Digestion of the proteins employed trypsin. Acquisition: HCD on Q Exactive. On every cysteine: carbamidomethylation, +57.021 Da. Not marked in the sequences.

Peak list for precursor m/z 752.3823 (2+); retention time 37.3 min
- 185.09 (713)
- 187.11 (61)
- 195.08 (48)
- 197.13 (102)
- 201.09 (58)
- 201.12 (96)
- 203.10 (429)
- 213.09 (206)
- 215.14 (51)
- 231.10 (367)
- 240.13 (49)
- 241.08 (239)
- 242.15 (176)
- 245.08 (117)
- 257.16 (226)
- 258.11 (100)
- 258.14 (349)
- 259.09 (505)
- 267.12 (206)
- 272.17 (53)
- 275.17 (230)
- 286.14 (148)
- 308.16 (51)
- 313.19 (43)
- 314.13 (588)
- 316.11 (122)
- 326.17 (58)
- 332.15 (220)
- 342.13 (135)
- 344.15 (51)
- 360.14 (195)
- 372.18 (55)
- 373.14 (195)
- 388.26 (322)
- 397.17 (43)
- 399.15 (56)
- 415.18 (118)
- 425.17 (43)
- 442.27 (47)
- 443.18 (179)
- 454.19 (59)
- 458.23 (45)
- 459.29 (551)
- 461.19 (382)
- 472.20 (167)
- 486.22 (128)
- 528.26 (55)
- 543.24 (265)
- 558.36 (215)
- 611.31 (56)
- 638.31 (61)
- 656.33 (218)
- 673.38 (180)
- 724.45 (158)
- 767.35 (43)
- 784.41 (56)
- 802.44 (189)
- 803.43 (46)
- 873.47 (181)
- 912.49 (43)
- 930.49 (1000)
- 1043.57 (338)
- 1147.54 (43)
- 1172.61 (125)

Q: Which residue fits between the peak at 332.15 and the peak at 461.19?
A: The interval measures 129.04 and matches glutamate (E), residue mass 129.04.

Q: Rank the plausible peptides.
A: TTEEIGAEDVALQK
Confidence: 99%

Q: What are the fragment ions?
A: 930.49 y9; 185.09 b2-H2O; 314.13 b3-H2O; 459.29 y4; 259.09 internal EE; 203.10 b2; 461.19 b4; 231.10 internal TE; 258.14 y2-NH3; 1043.57 y10; 388.26 y3; 241.08 internal EE-H2O; 275.17 y2; 257.16 y2-H2O; 332.15 b3; 558.36 y5; 213.09 internal TE-H2O; 373.14 internal GAED; 360.14 internal TEE; 802.44 y7; 873.47 y8; 673.38 y6; 443.18 b4-H2O; 242.15 internal LQ; 286.14 internal DVA; 342.13 internal TEE-H2O; 1172.61 y11; 316.11 internal AED; 415.18 internal AEDV; 245.08 internal ED; 258.11 internal GAE; 201.09 internal AE; 372.18 internal EEI; 344.15 internal EDV; 442.27 y4-NH3; 313.19 internal ALQ

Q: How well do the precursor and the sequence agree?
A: Expected m/z 752.3805; deviation +2.4 ppm.

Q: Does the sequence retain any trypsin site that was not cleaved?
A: Count: 0.

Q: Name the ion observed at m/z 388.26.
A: m/z 388.26 corresponds to y3, i.e. the last 3 residues (LQK), charge 1+.